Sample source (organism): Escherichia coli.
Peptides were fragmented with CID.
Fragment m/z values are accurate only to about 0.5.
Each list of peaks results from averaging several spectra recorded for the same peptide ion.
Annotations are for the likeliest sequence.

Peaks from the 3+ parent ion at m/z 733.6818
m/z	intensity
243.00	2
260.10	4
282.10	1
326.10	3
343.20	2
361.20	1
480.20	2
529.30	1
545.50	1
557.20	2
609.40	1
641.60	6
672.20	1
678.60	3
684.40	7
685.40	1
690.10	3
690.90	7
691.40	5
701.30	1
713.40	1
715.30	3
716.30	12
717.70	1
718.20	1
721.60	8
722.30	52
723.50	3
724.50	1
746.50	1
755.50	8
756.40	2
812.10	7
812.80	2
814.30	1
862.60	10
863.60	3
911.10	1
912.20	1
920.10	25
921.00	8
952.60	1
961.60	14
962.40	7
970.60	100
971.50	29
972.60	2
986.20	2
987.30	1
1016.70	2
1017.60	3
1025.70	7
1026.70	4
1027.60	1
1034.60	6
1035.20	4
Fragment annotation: y11++ at 690.90, y12++ +E at 755.50, y13++ +L at 812.10, y14++ +T at 862.60, y15++ +D at 920.10, y16++ +T at 970.60, y17++ +Q at 1034.60, b2+ +MQ at 260.10, y16-H2O++ at 961.60
Ranked matches:
- MQTDTLEYQC(cam)DEKPLTVK, probability 99%
Modifications: carbamidomethylation on C10; Intensity explained: 46%; Taxon: Escherichia coli; Stretches of unproven order: Y8-K18